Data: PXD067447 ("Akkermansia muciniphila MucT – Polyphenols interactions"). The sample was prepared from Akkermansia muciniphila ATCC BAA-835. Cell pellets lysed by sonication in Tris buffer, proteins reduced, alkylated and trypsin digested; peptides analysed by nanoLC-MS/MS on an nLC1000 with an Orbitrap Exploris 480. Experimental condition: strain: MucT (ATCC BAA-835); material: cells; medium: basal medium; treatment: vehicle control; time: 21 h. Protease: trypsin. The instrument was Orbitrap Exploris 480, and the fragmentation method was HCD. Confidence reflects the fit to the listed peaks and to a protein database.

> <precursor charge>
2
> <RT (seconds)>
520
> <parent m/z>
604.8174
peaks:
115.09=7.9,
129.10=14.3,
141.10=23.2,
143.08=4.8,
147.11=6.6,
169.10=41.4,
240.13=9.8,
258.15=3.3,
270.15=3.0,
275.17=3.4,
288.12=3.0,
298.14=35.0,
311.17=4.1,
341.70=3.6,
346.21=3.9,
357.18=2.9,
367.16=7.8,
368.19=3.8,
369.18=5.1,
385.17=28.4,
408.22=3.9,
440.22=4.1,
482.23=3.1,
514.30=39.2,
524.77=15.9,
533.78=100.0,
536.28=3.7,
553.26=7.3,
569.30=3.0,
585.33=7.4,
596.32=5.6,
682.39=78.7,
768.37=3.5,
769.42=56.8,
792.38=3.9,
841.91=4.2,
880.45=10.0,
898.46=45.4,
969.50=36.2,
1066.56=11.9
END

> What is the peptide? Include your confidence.
AAPAESPAPAAQK
Conf.: confident

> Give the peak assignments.
m/z 533.78: y11^2+
m/z 682.39: y7
m/z 769.42: y8
m/z 898.46: y9
m/z 169.10: int AP
m/z 514.30: y5
m/z 969.50: y10
m/z 298.14: int PAE
m/z 385.17: int PAES
m/z 141.10: int AP-CO
m/z 524.77: y11-H2O^2+
m/z 129.10: y1-H2O
m/z 1066.56: y11
m/z 880.45: y9-H2O
m/z 240.13: b3
m/z 115.09: a2
m/z 585.33: y6
m/z 553.26: int PAESPA
m/z 147.11: y1
m/z 369.18: int APAE
m/z 143.08: b2
m/z 311.17: b4
m/z 440.22: b5
m/z 346.21: y3
m/z 408.22: int PAPAA
m/z 792.38: b9
m/z 368.19: int PAAQ
m/z 536.28: int PAPAAQ
m/z 341.70: y7^2+
m/z 275.17: y2
m/z 258.15: y2-NH3
m/z 482.23: int PAESP
m/z 288.12: int AES
m/z 569.30: y12^2+

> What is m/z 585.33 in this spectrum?
m/z 585.33, ion y6, the last 6 residues (APAAQK), charge 1+.